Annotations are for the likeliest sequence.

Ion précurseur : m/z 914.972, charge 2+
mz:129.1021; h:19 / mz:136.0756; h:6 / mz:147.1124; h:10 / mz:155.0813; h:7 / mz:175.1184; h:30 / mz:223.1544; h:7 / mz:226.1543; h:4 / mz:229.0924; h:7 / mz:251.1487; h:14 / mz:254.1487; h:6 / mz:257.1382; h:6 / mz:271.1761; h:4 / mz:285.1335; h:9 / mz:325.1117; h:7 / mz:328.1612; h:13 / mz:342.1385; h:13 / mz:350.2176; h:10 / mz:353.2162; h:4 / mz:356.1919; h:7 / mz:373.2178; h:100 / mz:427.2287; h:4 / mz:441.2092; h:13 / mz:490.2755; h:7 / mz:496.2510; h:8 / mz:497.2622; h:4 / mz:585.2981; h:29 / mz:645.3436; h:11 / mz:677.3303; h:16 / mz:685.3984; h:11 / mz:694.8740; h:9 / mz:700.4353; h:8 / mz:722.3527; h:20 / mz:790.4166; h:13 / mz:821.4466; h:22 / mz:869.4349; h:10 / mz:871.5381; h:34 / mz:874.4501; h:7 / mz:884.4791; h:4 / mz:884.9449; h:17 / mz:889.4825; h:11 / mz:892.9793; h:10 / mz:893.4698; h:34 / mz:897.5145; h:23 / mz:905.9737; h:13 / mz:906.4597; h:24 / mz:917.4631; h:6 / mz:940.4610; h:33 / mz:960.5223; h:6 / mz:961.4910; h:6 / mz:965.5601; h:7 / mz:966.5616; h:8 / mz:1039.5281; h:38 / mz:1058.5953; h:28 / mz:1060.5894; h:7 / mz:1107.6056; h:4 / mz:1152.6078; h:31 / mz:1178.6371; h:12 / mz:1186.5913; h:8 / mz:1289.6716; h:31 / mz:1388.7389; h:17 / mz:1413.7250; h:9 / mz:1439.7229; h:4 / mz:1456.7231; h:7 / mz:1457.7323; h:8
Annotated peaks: 155.0813 is int PG, 175.1184 is y1, 223.1544 is int HL-CO, 251.1487 is int HL, 254.1487 is int PGV, 257.1382 is int FH-CO, 285.1335 is int FH, 342.1385 is b4, 350.2176 is int VHL, 353.2162 is int PGVV, 356.1919 is y3-NH3, 373.2178 is y3, 441.2092 is b5, 490.2755 is int PGVVH, 585.2981 is y5, 645.3436 is y11++, 677.3303 is b7, 694.8740 is y12++, 722.3527 is y6, 790.4166 is b8, 821.4466 is y15++, 869.4349 is y7, 889.4825 is b9, 905.9737 is p-H2O++, 906.4597 is p-NH3++, 940.4610 is y8, 960.5223 is b10, 1039.5281 is y9, 1107.6056 is b11, 1152.6078 is y10, 1289.6716 is y11, 1388.7389 is y12, 1456.7231 is b14, 1457.7323 is b14 isotope
Interpretation: [Carbamyl]-GSPGVVHLVAFHPDPTR (prob. 99%)
Mods: carbamylation on the N-terminus | Formula: C82H125N25O23 | Monoisotopic mass: 1827.9380 Da | Neutral mass: 1827.929 Da | Order not fixed by the main ion series: G1-S2, P3-G4, P13-D14, P15-T16

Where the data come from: The material is from Homo sapiens. Conditions of this sample: run type: fraction series; strain: HEK293; material: cells; dose: 1 mg peptide; fraction: 04. Cleaved with trypsin. Precursor fragmentation: HCD.